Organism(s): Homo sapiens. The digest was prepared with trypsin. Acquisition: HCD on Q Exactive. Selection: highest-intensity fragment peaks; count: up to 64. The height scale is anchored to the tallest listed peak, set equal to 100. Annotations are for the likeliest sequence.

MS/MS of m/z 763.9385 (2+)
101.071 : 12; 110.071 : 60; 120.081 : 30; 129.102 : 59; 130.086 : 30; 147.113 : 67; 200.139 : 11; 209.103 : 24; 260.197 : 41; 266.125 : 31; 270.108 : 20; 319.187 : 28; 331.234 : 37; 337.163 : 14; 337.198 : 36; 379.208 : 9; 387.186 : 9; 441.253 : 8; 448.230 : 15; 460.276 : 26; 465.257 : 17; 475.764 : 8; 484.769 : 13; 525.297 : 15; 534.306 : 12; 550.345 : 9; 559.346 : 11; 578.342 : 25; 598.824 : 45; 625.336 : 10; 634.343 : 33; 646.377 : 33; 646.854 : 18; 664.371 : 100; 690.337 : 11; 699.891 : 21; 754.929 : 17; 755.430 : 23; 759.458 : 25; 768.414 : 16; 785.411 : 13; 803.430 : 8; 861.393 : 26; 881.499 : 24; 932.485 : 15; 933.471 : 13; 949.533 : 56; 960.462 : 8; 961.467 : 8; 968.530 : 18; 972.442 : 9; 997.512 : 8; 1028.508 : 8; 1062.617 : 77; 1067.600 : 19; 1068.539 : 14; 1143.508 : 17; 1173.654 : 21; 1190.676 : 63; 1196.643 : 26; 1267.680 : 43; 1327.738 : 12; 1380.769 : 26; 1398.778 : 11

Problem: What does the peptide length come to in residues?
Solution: 13 residues.

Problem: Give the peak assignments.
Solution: y1 +K = 147.11, y2 +L = 260.20, y3 +A = 331.23, y4 +E = 460.28, y5 +V = 559.35, y6 +S = 646.38, y7 +L = 759.46, y8 +W(kyn) = 949.53, y9 +L = 1062.62, y10 +Q = 1190.68, y11 +H = 1327.74, y11++ = 664.37, y12 +A = 1398.78, y12++ = 699.89, b2 +KA = 200.14, b3 +H = 337.20, b4 +Q = 465.26, b5 +L = 578.34, b6 +W(kyn) = 768.41, b7 +L = 881.50, b7++ = 441.25, b8 +S = 968.53, b8++ = 484.77, b9 +V = 1067.60, b9++ = 534.31, b10 +E = 1196.64, b10++ = 598.82, b11 +A = 1267.68, b11++ = 634.34, b12 +L = 1380.77, y1-H2O = 129.10, y1-NH3 = 130.09, y10-NH3 = 1173.65, b3-H2O = 319.19, b4-NH3 = 448.23, b8-H2O++ = 475.76, b9-H2O++ = 525.30, b11-H2O++ = 625.34, a5 = 550.35, p-H2O++ = 754.93, p-NH3++ = 755.43, int. AH = 209.10, int. HQ = 266.13, int. AHQ = 337.16, int. HQL = 379.21, int. SVEA = 387.19, Q immonium = 101.07, H immonium = 110.07

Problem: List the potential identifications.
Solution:
1) KAHQLW(kyn)LSVEALK (good)